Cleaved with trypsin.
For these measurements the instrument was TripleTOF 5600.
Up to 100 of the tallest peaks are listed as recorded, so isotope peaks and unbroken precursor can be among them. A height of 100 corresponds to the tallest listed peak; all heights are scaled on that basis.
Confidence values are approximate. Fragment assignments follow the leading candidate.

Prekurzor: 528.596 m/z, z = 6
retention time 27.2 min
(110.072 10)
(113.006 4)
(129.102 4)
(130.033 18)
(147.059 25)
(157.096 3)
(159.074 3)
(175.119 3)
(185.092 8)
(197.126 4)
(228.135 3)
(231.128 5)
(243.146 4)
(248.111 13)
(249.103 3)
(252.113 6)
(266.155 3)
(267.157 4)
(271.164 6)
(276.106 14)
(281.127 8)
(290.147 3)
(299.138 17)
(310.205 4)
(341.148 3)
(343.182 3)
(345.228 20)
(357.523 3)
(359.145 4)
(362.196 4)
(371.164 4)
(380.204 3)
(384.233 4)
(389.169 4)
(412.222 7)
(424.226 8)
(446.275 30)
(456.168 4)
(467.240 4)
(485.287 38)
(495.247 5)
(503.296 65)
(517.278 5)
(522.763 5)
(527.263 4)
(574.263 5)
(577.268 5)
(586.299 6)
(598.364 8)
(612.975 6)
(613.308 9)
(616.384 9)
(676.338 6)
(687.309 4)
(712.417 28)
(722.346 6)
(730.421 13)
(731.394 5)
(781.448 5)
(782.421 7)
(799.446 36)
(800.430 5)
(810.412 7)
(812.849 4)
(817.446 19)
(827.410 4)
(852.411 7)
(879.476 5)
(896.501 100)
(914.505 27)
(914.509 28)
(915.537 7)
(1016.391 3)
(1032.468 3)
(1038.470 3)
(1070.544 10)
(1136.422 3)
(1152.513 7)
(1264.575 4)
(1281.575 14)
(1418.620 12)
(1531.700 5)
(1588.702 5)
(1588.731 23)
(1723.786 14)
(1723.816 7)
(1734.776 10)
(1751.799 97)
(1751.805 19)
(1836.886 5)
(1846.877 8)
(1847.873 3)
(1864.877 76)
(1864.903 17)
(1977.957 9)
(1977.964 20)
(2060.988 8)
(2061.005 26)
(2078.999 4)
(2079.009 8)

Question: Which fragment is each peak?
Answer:
mz,ion
110.07,Imm-H
157.10,internal PS-CO
175.12,y1
185.09,internal PS
228.14,internal NL
243.15,y5-H2O++
281.13,internal PSN-H2O
299.14,internal PSN
345.23,y3
362.20,b3-H2O
380.20,b3
389.17,internal HNH
412.22,internal PSNL
446.28,y4
485.29,y5-H2O
503.30,y5
586.30,y11-H2O++
598.36,y6-H2O
616.38,y6
712.42,y7-H2O
730.42,y7
799.45,y8-H2O
800.43,y8-NH3
817.45,y8
852.41,b7
896.50,y9-H2O
914.51,y9
1038.47,b8
1070.54,y10-H2O
1152.51,b9
1281.58,b10
1418.62,b11
1531.70,b12
1588.73,b13
1723.79,a14
1734.78,b14-NH3
1751.80,b14
1836.89,a15
1846.88,b15-H2O
1847.87,b15-H2O isotope
1864.88,b15
1977.96,b16
2060.99,b17-H2O
2079.00,b17

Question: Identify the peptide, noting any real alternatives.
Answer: KHNHGFMWNEHLGYILTC[Propionamide]PSNLGTGLR
How sure: 0.99